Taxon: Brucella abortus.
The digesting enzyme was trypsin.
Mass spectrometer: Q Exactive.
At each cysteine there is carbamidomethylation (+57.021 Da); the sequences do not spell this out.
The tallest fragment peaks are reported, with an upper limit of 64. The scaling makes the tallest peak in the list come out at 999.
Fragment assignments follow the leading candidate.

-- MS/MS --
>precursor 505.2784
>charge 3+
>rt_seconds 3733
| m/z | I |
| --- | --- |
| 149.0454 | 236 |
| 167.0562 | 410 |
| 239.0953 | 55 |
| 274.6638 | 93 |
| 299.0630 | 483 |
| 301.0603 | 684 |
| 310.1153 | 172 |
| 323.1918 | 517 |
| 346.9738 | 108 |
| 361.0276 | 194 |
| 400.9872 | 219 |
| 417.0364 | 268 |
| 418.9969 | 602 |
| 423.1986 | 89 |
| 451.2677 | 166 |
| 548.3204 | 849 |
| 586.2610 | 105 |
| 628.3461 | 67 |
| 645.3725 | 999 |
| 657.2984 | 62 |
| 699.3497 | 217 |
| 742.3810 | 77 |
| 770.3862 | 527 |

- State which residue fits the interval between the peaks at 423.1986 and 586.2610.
  Difference 163.0624, in line with tyrosine (Y) (residue mass 163.0633).

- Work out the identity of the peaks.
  {"645.37": "y5", "548.32": "y4", "770.39": "b7", "323.19": "y5^2", "699.35": "b6", "310.12": "b3", "451.27": "y3", "586.26": "b5", "274.66": "y4^2", "423.20": "b4", "628.35": "y5-17"}

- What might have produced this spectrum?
  N[Deamidated]GHLYLAVPPLYR (95%)

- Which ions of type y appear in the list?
  y3, y4 and y5.

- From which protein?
  DNA topoisomerase 4 subunit B (parE, Q577Z0), residues 585 to 597.